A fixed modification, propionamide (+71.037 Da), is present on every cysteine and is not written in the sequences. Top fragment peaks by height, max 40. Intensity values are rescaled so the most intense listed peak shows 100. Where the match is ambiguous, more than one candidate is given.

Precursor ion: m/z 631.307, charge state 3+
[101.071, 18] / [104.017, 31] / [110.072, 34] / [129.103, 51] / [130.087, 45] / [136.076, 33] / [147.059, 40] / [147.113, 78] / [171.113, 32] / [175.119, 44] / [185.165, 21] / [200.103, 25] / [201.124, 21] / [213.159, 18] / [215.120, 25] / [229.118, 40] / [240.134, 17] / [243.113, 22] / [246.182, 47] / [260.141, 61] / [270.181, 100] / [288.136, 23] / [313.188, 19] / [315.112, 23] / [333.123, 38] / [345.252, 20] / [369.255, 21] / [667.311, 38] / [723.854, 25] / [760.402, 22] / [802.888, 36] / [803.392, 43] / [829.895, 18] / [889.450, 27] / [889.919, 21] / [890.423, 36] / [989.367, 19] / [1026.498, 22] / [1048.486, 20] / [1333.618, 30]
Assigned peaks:
- 147.113: y1 +K
- 246.182: y2 +V
- 345.252: y3 +V
- 760.402: y6 +HYD
- 889.450: y7 +E
- 1026.498: y8 +H
- 1333.618: y11 +GSY
- 667.311: y11++
- 723.854: y12++ +I
- 802.888: y14++ +GT
- 889.919: y15++ +C
- 288.136: b2 +IC
- 129.103: y1-H2O
- 130.087: y1-NH3
- 260.141: a2
- 171.113: internal-IG
- 315.112: internal-CGT-H2O
- 333.123: internal-CGT
- 110.072: immonium H
- 136.076: immonium Y
- 803.392: y14++ M+1
- 890.423: y15++ M+1
Rank 1: ICGTIGSYHEHYDVVK
How sure: confident, 99%
PTMs: only the fixed ones
Chemical formula: C84H126N22O26S
Monoisotopic mass: 1890.8934 Da
Share of listed intensity explained: 60%
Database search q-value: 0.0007
Measured neutral mass: 1890.899 Da
Cleavage: one end was not made by the enzyme
Order not fixed by the main ion series: G3-T4, G6-Y8, H11-D13

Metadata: For digestion, trypsin was used. Acquisition was done on Q Exactive.